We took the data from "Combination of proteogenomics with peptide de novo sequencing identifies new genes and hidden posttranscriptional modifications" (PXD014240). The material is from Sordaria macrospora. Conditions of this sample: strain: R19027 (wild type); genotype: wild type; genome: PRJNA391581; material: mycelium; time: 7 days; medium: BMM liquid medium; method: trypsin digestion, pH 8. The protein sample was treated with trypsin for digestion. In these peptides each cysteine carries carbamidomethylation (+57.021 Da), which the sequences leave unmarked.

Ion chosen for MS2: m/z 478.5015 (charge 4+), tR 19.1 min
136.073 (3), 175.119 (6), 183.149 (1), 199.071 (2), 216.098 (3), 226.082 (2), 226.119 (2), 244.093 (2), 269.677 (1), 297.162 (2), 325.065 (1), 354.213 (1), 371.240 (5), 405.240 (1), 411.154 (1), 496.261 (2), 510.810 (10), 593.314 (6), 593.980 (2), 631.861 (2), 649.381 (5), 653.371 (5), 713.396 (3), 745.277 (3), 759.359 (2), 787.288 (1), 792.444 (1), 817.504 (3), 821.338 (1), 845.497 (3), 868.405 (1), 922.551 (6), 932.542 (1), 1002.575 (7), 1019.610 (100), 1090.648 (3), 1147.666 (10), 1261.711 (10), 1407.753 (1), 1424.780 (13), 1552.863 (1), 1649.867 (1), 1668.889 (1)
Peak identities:
175.119	y1
216.098	a2
226.082	b2-H2O
226.119	internal PQ
244.093	b2
354.213	y3-NH3
371.240	y3
405.240	y7^2
649.381	internal PLRGPQ
653.371	y6
792.444	y7-NH3
821.338	b7
922.551	y8
1002.575	y9-NH3
1019.610	y9
1090.648	y10
1147.666	y11
1261.711	y12
1407.753	y13-NH3
1424.780	y13
1552.863	y14
Putative peptide: NEDKYNGAPLRGPQPVR
Assignment confidence: 0.99
Other possibilities: none close
Mods: none
Formula: C82H131N27O26
Calculated monoisotopic mass: 1909.9759 Da
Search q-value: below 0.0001
Protein: Uncharacterized protein (SMACR_03292, A0A8S8ZXW7)
Residues: 87-103
Organism: Sordaria macrospora
Measured neutral mass: 1909.977 Da